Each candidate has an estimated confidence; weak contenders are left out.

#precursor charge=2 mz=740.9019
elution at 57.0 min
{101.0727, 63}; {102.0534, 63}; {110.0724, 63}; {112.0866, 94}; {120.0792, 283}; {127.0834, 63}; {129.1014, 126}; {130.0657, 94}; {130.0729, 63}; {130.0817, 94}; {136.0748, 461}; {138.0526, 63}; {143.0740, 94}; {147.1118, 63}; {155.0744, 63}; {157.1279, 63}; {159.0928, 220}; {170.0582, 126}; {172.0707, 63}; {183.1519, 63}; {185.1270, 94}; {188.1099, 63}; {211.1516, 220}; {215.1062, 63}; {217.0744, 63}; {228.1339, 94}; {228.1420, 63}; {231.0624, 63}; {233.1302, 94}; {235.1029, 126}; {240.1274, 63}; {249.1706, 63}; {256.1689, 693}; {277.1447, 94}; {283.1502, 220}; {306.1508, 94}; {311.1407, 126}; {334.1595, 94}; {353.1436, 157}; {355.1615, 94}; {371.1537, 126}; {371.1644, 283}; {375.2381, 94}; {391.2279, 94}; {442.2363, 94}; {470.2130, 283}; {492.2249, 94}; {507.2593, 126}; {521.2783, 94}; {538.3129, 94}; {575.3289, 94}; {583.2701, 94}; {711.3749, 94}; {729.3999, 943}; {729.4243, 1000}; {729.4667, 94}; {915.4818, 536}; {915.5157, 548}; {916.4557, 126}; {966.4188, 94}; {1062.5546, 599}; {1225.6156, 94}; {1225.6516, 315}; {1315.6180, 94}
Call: AALYFWPGSEVIK, 99%
Calculated monoisotopic mass: 1479.7762 Da | Precursor mass error: +8.8 ppm | Cleavages seen: 6 of 12 | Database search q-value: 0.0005 | Stretches of unproven order: A1-L3, P7-G8, S9-I12
Peak identities: imm. E = 102.0534 | imm. F = 120.0792 | y(1)-H2O = 129.1014 | imm. Y = 136.0748 | y(1) = 147.1118 | imm. W = 159.0928 | b(3) = 256.1689 | internal PGSE = 371.1537 | y(5) = 575.3289 | y(7) = 729.4243 | y(8) = 915.4818 | y(9) = 1062.5546 | y(10) = 1225.6156

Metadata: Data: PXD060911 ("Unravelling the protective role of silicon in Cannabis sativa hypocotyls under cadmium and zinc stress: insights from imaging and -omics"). Sample origin: Cannabis sativa. About 50 mg hypocotyl lysed (PreOmics iST), homogenized, sequentially extracted into 3 cell wall protein fractions, Bradford quantified, 50 µg digested (iST); nanoLC (Eksigent NanoLC-425) coupled to TripleTOF 6600+. The sample: material: hypocotyl; treatment: cadmium + silicon. The peptides result from digestion with trypsin. Mass spectrometer TripleTOF 6600, fragmentation CID.